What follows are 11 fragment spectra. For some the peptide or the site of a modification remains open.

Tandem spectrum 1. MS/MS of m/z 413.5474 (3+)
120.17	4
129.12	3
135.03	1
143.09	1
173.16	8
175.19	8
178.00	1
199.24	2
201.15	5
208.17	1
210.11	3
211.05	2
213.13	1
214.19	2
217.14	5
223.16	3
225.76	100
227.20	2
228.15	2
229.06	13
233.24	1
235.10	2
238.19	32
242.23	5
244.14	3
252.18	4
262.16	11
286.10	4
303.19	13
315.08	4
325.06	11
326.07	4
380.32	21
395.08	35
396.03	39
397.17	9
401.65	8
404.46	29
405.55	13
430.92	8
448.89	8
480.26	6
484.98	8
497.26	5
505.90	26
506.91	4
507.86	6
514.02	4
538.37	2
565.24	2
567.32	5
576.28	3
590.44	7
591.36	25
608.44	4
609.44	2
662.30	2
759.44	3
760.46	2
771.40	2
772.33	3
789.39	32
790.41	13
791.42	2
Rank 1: S(+27.99)INHPPDFKR - toss-up; alternatively (+27.99)-SINHPPDFKR - long shot
Annotated peaks, assuming the first:
ion	m/z
F immonium	120.17
y_1	175.19
a_2	201.15
y_3++	225.76
b_2	229.06
y_2	303.19
y_6++	380.32
b_7++	395.08
y_7++	448.89
b_4	480.26
y_8++	505.90
y_4	565.24
y_6	759.44
y_6 13C	760.46
b_7-H2O	771.40
b_7-NH3	772.33
b_7	789.39
b_7 13C	790.41

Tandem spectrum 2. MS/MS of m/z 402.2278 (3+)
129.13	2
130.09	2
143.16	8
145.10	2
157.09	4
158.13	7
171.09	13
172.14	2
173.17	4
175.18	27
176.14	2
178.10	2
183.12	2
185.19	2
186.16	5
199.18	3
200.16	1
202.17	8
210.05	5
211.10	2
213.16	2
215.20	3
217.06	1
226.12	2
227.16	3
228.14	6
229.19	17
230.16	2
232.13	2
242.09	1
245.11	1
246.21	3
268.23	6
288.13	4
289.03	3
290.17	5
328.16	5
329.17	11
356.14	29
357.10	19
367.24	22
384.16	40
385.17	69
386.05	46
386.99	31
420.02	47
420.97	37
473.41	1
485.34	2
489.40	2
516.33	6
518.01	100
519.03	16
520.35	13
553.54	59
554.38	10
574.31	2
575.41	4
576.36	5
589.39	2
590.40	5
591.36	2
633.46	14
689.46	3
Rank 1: VAGKFE(+57.02)LLDR - likely
Annotated peaks:
ion	m/z
a_2	143.16
y_1-H2O	157.09
y_1-NH3	158.13
b_2	171.09
y_1	175.18
b_3	228.14
y_2	290.17
b_4	356.14
y_7++	489.40
y_4	516.33
y_8++	518.01
y_9++	553.54
b_6	689.46

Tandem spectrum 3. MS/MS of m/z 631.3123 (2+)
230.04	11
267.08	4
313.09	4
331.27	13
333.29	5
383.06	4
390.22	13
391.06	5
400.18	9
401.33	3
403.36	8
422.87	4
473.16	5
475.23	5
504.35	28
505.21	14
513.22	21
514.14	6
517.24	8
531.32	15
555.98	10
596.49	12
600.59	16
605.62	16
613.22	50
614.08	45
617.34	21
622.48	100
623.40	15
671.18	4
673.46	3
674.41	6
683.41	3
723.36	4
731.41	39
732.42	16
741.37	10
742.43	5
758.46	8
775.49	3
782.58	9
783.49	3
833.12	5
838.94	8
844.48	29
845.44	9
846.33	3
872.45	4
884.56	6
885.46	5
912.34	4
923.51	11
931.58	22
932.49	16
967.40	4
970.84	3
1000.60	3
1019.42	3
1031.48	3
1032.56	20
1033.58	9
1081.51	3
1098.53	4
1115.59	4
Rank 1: NN(+0.98)TSLNINGWK - likely; alternatively N(+0.98)NTSLNINGWK - long shot
Annotated peaks, assuming the first:
ion	m/z
b_2	230.04
b_3-H2O	313.09
b_3	331.27
y_2	333.29
y_3	390.22
b_4-H2O	400.18
b_4-H2O 13C	401.33
y_7++	422.87
y_4	504.35
b_5-H2O	513.22
b_5	531.32
y_5	617.34
p-H2O++	622.48
y_6	731.41
y_6 13C	732.42
b_7-NH3	741.37
b_7-NH3 13C	742.43
b_7	758.46
y_7	844.48
y_7 13C	845.44
b_8	872.45
b_9-NH3	912.34
y_8	931.58
y_8 13C	932.49
y_9	1032.56
y_9 13C	1033.58
b_10-NH3	1098.53
b_10	1115.59

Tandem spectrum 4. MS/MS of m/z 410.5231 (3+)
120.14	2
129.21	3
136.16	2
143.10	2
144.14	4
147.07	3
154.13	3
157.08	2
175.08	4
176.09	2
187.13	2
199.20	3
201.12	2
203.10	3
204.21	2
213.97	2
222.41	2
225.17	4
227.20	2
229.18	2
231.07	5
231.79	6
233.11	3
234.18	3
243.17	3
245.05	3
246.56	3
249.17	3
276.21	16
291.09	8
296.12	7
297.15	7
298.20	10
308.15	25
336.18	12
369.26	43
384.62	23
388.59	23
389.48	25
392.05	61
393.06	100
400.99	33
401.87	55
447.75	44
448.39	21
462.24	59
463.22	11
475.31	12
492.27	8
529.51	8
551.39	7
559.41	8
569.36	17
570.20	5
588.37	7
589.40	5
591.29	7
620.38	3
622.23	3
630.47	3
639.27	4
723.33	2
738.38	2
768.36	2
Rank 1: D(+57.02)YRFEDATR - likely; alternatively (+57.02)-DYRFEDATR - long shot
Annotated peaks, assuming the first:
ion	m/z
F immonium	120.14
Y immonium	136.16
y_1	175.08
y_4++	231.79
y_2	276.21
y_5++	296.12
a_2	308.15
b_2	336.18
b_5++	384.62
y_7++	447.75
y_4	462.24
y_4 13C	463.22
b_3-NH3	475.31
b_3	492.27
y_8++	529.51
y_5	591.29
b_4	639.27
y_6	738.38
b_5	768.36

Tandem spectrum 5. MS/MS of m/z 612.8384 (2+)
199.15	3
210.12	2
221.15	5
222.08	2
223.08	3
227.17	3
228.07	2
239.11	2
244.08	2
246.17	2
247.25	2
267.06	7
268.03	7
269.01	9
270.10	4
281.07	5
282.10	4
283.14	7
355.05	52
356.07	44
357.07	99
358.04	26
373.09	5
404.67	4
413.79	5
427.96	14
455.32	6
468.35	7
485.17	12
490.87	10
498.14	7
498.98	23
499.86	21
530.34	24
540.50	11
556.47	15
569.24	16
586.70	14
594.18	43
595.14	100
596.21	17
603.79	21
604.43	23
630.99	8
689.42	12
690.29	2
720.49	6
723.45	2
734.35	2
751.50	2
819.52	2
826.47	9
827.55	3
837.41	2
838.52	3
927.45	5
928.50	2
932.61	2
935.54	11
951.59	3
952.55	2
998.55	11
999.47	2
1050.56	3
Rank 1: LIATHTNLE(+57.02)R - likely
Annotated peaks:
ion	m/z
a_2	199.15
b_2	227.17
b_5++	269.01
y_6++	413.79
y_8-H2O++	490.87
y_9++	556.47
p-H2O++	603.79
y_5	689.42
y_5 13C	690.29
a_7	723.45
b_7-NH3	734.35
b_7	751.50
y_6	826.47
y_6 13C	827.55
y_7	927.45
y_7 13C	928.50
y_8	998.55
y_8 13C	999.47
b_9	1050.56

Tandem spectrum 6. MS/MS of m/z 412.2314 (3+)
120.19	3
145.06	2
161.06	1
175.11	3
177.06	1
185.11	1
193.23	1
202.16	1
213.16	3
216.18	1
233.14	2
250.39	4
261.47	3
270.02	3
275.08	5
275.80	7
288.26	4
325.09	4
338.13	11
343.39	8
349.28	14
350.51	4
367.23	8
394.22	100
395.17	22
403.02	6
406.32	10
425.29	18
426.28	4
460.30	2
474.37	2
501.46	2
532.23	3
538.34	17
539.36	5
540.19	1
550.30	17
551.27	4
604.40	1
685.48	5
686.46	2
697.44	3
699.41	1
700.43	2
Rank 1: (+27.99)-RLDHFIHLR - very likely
Monoisotopic mass: 1233.6731 Da | Precursor mass error: -0.6 ppm | Cleavages seen: 5 of 8
Annotated peaks:
ion	m/z
F immonium	120.19
y_1	175.11
y_3++	213.16
b_4++	275.80
y_2	288.26
y_5++	343.39
b_5++	349.28
y_3	425.29
y_3 13C	426.28
y_4	538.34
y_4 13C	539.36
b_4	550.30
b_4 13C	551.27
y_5	685.48
y_5 13C	686.46
b_5	697.44

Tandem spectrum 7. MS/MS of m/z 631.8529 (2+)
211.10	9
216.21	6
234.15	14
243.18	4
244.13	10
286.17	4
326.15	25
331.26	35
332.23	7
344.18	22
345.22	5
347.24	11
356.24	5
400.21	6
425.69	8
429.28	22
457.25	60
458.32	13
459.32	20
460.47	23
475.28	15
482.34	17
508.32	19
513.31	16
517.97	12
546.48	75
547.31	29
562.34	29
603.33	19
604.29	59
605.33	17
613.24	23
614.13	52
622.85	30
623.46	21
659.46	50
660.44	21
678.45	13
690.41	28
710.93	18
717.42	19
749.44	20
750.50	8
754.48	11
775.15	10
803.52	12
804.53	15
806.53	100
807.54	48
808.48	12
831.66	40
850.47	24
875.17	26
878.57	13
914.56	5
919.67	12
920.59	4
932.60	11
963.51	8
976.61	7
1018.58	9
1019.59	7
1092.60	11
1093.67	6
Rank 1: (+27.99)-LSDIFLSKPSK - very likely
Monoisotopic mass: 1261.6918 Da | Precursor mass error: -0.4 ppm | Cleavages seen: 8 of 10
Annotated peaks:
ion	m/z
b_2-H2O	211.10
y_2-H2O	216.21
y_2	234.15
b_3-H2O	326.15
y_3	331.26
b_3	344.18
a_4	429.28
b_4	457.25
b_4 13C	458.32
y_4	459.32
y_8++	460.47
y_9++	517.97
y_5	546.48
y_5 13C	547.31
b_5	604.29
b_5 13C	605.33
p-H2O++	622.85
y_6	659.46
y_6 13C	660.44
b_6	717.42
b_7	804.53
y_7	806.53
y_7 13C	807.54
b_8-H2O	914.56
y_8	919.67
y_8 13C	920.59
b_8	932.60

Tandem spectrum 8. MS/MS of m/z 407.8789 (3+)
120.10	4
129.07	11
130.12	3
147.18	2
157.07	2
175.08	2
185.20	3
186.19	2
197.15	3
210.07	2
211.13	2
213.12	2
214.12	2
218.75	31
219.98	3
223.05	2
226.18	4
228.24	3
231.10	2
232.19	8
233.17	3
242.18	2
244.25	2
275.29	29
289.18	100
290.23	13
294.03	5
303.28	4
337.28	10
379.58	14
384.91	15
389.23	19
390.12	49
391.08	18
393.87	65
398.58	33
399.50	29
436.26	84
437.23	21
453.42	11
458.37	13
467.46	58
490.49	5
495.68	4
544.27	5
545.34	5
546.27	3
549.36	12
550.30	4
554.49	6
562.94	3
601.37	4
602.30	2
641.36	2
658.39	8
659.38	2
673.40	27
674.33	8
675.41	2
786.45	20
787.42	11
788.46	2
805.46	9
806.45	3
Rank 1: KVGSN(+0.98)GELFGGR - very likely
Monoisotopic mass: 1220.6150 Da | Precursor mass error: -0.1 ppm | Cleavages seen: 7 of 11
Annotated peaks:
ion	m/z
F immonium	120.10
y_1	175.08
y_2-H2O	214.12
y_4++	218.75
b_2	228.24
y_2	232.19
y_5++	275.29
y_3	289.18
b_7++	337.28
b_8-H2O++	384.91
b_8++	393.87
y_4	436.26
y_4 13C	437.23
b_9-H2O++	458.37
b_9++	467.46
b_6	544.27
y_5	549.36
y_5 13C	550.30
b_7	673.40
b_7 13C	674.33
b_8	786.45
b_8 13C	787.42

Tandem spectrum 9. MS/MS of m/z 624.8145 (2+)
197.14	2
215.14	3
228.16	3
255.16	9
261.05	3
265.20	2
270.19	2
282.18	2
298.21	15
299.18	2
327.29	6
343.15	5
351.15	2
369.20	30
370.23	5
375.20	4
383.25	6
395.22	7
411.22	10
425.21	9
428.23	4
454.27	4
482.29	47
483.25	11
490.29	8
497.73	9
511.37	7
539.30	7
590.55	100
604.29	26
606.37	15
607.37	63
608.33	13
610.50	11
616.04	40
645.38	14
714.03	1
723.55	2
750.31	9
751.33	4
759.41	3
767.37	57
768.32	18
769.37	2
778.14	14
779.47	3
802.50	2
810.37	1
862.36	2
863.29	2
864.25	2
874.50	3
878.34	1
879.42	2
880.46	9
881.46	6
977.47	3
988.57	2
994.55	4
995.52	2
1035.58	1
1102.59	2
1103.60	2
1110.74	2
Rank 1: (+27.99)-LLNLYNDNNK - very likely
Monoisotopic mass: 1247.6146 Da | Precursor mass error: -0.1 ppm | Cleavages seen: 8 of 9
Annotated peaks:
ion	m/z
b_2	255.16
y_2	261.05
b_3-H2O	351.15
b_3	369.20
b_3 13C	370.23
y_3	375.20
a_4	454.27
b_4	482.29
b_4 13C	483.25
y_4	490.29
y_8++	497.73
y_5	604.29
p-H2O++	616.04
b_5	645.38
y_6-NH3	750.31
y_6-NH3 13C	751.33
b_6	759.41
y_6	767.37
y_6 13C	768.32
y_7-H2O	862.36
b_7	874.50
y_7	880.46
y_7 13C	881.46
y_8-NH3	977.47
b_8	988.57
y_8	994.55
y_8 13C	995.52
b_9	1102.59

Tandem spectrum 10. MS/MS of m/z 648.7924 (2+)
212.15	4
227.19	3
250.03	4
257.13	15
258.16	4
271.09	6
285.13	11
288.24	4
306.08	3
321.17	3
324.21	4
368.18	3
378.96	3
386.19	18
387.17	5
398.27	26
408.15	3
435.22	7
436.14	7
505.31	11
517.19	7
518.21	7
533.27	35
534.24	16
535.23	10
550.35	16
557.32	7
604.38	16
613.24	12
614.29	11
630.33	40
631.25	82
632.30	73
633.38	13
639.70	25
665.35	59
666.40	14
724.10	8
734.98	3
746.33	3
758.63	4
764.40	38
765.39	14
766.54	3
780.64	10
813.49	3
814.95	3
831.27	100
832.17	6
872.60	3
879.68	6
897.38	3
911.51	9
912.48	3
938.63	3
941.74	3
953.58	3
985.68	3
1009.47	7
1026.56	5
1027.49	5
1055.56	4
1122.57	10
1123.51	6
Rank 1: (+27.99)-IEDFVDDM(+15.99)LR - very likely
Monoisotopic mass: 1295.5704 Da | Precursor mass error: -0.1 ppm | Cleavages seen: 8 of 9
Annotated peaks:
ion	m/z
b_2	271.09
y_2	288.24
b_3-H2O	368.18
b_3	386.19
b_3 13C	387.17
y_3	435.22
a_4	505.31
b_4	533.27
b_4 13C	534.24
y_4	550.35
a_5	604.38
p-H2O++	639.70
y_5	665.35
y_5 13C	666.40
y_6-H2O	746.33
y_6	764.40
y_6 13C	765.39
y_7	911.51
y_7 13C	912.48
y_8	1026.56
b_9	1122.57
b_9 13C	1123.51

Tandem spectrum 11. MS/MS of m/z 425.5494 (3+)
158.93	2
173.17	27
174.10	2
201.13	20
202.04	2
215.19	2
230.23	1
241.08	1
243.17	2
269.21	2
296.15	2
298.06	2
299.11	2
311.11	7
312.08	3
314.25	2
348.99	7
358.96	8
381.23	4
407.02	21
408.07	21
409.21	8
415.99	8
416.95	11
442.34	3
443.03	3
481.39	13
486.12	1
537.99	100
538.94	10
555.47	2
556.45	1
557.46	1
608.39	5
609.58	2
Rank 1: SLLD(+57.02)AEEERR - likely; alternatively SLLDAE(+57.02)EERR - long shot; alternatively SLLDAEE(+57.02)ERR - long shot
Annotated peaks, assuming the first:
ion	m/z
a_2	173.17
b_2	201.13
b_3-H2O	296.15
b_3	314.25
y_8+++	358.96
b_7++	408.07
y_3-H2O	442.34
y_7++	481.39
y_8++	537.99

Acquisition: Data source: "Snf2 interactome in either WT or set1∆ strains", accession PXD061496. Sample from Saccharomyces cerevisiae. The study asks whether the histone H3K4 methyltransferase complex SET1C/COMPASS interacts with and methylates the SWI/SNF remodeler subunit Snf2 in vivo. GFP-tagged Snf2 was affinity-purified with GFP nanobodies from wild-type and set1 deletion yeast strains (three biological replicates each, plus untagged controls), and co-purifying proteins and modifications were identified by LC-MS/MS. The digestion used trypsin. MS used: Orbitrap Fusion. MS2 resolution: low (0.5 m/z tolerance).